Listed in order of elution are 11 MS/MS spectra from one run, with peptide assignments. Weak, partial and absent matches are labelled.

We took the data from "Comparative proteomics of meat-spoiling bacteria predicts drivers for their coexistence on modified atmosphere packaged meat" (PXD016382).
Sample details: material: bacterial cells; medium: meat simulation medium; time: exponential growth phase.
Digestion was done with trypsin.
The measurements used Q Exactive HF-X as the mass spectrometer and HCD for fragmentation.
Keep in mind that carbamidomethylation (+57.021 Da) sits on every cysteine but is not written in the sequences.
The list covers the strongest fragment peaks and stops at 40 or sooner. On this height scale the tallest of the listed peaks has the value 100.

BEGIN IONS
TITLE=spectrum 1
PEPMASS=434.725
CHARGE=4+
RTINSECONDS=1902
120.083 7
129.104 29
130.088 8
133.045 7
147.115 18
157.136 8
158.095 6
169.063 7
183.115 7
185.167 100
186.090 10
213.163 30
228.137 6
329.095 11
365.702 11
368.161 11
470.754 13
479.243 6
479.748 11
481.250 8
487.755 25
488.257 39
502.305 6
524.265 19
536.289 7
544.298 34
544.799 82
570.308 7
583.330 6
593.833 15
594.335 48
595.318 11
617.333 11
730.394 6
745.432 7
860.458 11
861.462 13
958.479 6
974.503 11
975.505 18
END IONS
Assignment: [Gln->pyro-Glu]-QEQIPNEVYKPHDR, 55%; else another sequence or form, 45%
Marked peaks: 524.27 is y4+, 158.10 is y1-NH3+

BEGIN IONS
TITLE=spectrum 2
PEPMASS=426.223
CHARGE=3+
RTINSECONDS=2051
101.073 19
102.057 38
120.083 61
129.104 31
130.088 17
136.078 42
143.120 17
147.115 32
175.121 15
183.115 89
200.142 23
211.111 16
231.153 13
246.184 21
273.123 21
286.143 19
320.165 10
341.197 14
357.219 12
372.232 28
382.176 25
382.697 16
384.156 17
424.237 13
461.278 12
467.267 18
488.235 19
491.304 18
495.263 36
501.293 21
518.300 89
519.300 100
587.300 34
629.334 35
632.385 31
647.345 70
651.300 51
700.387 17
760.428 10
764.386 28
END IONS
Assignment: QVDGIIYM[Oxidation]GHK, 99%
Mods: oxidation on M8
Share of listed intensity explained: 38%
Marked peaks: 147.12 is y1+, 341.20 is y3+, 488.24 is y4+, 651.30 is y5+, 764.39 is y6+, 382.70 is y6++, 129.10 is y1-H2O+, 130.09 is y1-NH3+, 424.24 is y4-CH4SO+, 587.30 is y5-CH4SO+, 700.39 is y6-CH4SO+, 211.11 is b2-NH3+, 382.18 is b4-H2O+, 495.26 is b5-H2O+, 101.07 is a1+, 200.14 is a2+, 286.14 is int DGI, 136.08 is immonium Y
Probably mixed in: KATAFLEGSQVK/3 at m/z 426.91, with 246.18 is y2+, 372.23 is b4+, 461.28 is y4+, 518.30 is y5+, 519.30 is b5+, 632.39 is b6+, 647.35 is y6+, 760.43 is y7+

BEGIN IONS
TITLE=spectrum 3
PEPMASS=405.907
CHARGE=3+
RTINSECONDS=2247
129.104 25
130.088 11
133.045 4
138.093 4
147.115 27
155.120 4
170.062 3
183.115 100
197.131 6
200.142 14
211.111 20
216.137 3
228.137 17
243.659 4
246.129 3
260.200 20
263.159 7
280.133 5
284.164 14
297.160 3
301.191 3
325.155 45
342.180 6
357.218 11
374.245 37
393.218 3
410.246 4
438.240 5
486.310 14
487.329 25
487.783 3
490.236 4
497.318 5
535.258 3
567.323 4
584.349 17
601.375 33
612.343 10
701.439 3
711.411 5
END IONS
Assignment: QLCLSKPTLR, 90%
Mods: only the fixed ones
Share of listed intensity explained: 5%
Marked peaks: 486.31 is y4+, 243.66 is y4++, 701.44 is y6+, 487.78 is y8++

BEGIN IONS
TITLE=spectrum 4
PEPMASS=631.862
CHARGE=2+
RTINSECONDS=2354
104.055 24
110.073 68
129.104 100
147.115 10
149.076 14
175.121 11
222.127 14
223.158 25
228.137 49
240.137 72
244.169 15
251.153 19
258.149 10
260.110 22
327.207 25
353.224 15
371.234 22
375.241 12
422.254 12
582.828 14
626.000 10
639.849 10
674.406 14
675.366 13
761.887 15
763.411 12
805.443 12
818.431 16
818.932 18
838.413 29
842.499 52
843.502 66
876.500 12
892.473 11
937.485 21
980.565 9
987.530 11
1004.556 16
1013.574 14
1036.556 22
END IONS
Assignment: no reliable match

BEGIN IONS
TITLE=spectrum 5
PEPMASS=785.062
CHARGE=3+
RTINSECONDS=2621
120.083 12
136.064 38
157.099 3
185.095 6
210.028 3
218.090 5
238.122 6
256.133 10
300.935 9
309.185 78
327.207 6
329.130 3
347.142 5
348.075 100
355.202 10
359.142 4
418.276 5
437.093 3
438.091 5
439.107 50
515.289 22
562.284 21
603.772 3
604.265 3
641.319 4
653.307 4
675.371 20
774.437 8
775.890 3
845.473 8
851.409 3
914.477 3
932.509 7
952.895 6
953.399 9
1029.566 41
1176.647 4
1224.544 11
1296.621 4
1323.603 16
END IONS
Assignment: unidentified

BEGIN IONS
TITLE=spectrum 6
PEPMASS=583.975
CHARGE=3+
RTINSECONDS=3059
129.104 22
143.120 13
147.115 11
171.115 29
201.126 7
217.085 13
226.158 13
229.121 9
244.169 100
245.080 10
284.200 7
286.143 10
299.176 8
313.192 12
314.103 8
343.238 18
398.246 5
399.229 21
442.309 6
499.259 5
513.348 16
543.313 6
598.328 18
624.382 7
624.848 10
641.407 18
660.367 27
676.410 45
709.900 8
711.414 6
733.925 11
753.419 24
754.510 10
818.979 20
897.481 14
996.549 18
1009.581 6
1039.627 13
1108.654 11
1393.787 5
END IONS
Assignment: DESVAYGNRIDELLR, 90%
Mods: none
Share of listed intensity explained: 17%
Marked peaks: 543.31 is y9++, 624.85 is y10++, 660.37 is y11++, 709.90 is y12++, 753.42 is y13++, 245.08 is b2+, 314.10 is b3-H2O+, 217.09 is a2+
Probably mixed in: LGLDPSKGEVLQAVVPK/3 at m/z 584.02, with 147.12 is y1+, 171.12 is b2+, 244.17 is y2+, 284.20 is b3+, 343.24 is y3+, 399.23 is b4+, 442.31 is y4+, 513.35 is y5+, 641.41 is y6+, 711.41 is b7+, 897.48 is b9+, 996.55 is b10+, 1039.63 is y10+

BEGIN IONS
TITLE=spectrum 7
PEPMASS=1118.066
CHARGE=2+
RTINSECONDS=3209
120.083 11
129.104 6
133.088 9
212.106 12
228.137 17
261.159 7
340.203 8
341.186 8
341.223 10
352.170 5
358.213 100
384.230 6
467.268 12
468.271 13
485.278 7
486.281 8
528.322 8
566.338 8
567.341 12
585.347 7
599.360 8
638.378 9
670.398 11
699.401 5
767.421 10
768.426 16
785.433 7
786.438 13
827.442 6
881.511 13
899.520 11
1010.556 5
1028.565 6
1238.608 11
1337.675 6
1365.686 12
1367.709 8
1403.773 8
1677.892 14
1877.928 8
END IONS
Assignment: GFFTESYTEDKFIAAGIPNK, 90%
Mods: none
Share of listed intensity explained: 42%
Marked peaks: 261.16 is y2+, 358.21 is y3+, 528.32 is y5+, 599.36 is y6+, 670.40 is y7+, 1403.77 is y13+, 827.44 is y15++, 352.17 is b3+, 1877.93 is b17+, 129.10 is y1-H2O+, 340.20 is y3-H2O+, 341.19 is y3-NH3+, 120.08 is immonium F

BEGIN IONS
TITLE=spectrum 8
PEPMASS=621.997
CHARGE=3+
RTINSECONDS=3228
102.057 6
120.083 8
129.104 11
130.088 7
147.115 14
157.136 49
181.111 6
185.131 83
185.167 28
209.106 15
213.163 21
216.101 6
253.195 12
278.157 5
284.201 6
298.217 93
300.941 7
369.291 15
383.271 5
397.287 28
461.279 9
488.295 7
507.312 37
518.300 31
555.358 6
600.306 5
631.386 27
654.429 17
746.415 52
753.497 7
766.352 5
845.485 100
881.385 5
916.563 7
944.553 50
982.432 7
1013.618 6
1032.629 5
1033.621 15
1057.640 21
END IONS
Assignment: KLIEAVVETDEDLMMK, 90%
Mods: none
Share of listed intensity explained: 11%
Marked peaks: 147.12 is y1+, 278.16 is y2+, 766.35 is y6+, 881.39 is y7+, 982.43 is y8+, 555.36 is b5+, 654.43 is b6+, 753.50 is b7+, 129.10 is y1-H2O+, 130.09 is y1-NH3+, 102.06 is immonium E
Probably mixed in: ALLVVDIGGSAVK/2 at m/z 621.39, with 185.13 is b2+, 298.22 is b3+, 397.29 is b4+, 461.28 is y5+, 518.30 is y6+, 631.39 is y7+, 746.42 is y8+, 845.49 is y9+, 944.55 is y10+, 1057.64 is y11+

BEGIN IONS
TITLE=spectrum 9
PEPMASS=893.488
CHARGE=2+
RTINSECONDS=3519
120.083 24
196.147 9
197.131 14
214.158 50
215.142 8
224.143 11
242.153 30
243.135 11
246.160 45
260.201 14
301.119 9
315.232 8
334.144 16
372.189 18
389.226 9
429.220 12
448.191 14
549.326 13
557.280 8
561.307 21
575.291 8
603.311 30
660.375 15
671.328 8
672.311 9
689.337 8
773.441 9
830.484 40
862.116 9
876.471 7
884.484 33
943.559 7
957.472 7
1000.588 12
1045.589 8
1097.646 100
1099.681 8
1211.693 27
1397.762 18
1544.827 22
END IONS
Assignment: QIFGENPGLGLVLSDAR, 99%
Mods: none
Share of listed intensity explained: 77%
Marked peaks: 246.16 is y2+, 561.31 is y5+, 660.38 is y6+, 830.48 is y8+, 1000.59 is y10+, 1097.65 is y11+, 549.33 is y11++, 1211.69 is y12+, 1397.76 is y14+, 1544.83 is y15+, 242.15 is b2+, 389.23 is b3+, 575.29 is b5+, 689.34 is b6+, 224.14 is b2-H2O+, 429.22 is b4-NH3+, 557.28 is b5-H2O+, 671.33 is b6-H2O+, 672.31 is b6-NH3+, 214.16 is a2+, 884.48 is precursor-H2O++, 301.12 is int GEN, 334.14 is int FGE, 448.19 is int FGEN, 120.08 is immonium F

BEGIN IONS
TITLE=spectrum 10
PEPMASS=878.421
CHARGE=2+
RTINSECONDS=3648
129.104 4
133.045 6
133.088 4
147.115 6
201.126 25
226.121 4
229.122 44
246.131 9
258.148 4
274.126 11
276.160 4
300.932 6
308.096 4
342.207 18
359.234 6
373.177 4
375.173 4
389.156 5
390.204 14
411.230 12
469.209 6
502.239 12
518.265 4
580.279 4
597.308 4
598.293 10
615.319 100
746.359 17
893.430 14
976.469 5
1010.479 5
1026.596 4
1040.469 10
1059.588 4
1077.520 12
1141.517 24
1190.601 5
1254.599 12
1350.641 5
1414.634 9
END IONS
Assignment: DLLCLTM[Oxidation]FMPQNEK, 99%
Mods: oxidation on M7
Share of listed intensity explained: 89%
Marked peaks: 147.12 is y1+, 276.16 is y2+, 390.20 is y3+, 518.27 is y4+, 746.36 is y6+, 893.43 is y7+, 1040.47 is y8+, 1254.60 is y10+, 1414.63 is y11+, 229.12 is b2+, 342.21 is b3+, 502.24 is b4+, 615.32 is b5+, 1010.48 is b8+, 1141.52 is b9+, 129.10 is y1-H2O+, 258.15 is y2-H2O+, 373.18 is y3-NH3+, 598.29 is y5-NH3+, 976.47 is y8-CH4SO+, 1077.52 is y9-CH4SO+, 1190.60 is y10-CH4SO+, 1350.64 is y11-CH4SO+, 597.31 is b5-H2O+, 201.13 is a2+, 226.12 is int PQ, 246.13 is int LC-CO, 274.13 is int LC, 375.17 is int CLT, 469.21 is int PQNE, 133.05 is immonium C(cam)

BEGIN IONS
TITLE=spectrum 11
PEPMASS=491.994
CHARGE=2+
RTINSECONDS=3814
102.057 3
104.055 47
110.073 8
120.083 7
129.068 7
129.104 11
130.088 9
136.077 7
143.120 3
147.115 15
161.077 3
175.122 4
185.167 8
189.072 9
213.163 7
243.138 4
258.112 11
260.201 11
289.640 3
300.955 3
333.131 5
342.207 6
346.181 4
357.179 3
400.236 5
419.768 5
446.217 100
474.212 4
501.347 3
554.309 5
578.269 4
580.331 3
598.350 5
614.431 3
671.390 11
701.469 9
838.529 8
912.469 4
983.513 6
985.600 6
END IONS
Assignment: none found